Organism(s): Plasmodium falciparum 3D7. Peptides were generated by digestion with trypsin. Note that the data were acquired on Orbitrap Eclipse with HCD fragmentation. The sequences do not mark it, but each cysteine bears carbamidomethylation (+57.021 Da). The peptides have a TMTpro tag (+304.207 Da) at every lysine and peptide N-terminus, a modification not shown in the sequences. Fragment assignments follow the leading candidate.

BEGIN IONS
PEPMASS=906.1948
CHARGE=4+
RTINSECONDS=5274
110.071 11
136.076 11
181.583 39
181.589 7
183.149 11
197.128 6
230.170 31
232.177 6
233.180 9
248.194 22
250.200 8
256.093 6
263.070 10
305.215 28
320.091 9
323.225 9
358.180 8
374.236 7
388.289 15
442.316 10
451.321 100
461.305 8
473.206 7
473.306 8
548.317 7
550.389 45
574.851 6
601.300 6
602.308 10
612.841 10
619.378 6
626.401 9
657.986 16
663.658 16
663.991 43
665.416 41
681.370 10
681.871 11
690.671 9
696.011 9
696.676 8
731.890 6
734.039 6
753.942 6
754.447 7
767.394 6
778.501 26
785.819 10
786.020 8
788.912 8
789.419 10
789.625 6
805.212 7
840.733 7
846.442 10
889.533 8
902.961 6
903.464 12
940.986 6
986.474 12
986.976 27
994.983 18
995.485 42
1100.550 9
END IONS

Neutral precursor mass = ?
3620.750 Da, from (m/z − 1.00728) × 4.

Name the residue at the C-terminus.
It is lysine (K).

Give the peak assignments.
451.32: y1
550.39: y2
665.42: y3
305.22: intact tag
778.50: y4
994.98: b12-H3PO4++
903.46: b10++ M+1
681.87: b6++ M+1
110.07: imm H
789.42: b8++ M+1
602.31: b10+++
681.37: b6++
612.84: b5++
320.09: int(M[Oxidation]DG)
889.53: y5-H2O
358.18: int(PIM[Oxidation])
788.91: b8++
473.21: int(DPIM[Oxidation])
548.32: b4++
731.89: b7++
902.96: b10++

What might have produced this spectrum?
KDNEEHTNNNS[Phospho]DPIM[Oxidation]DGVELDVK
Certainty: 0.98

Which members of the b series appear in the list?
b4, b5, b6, b7, b8 and b10.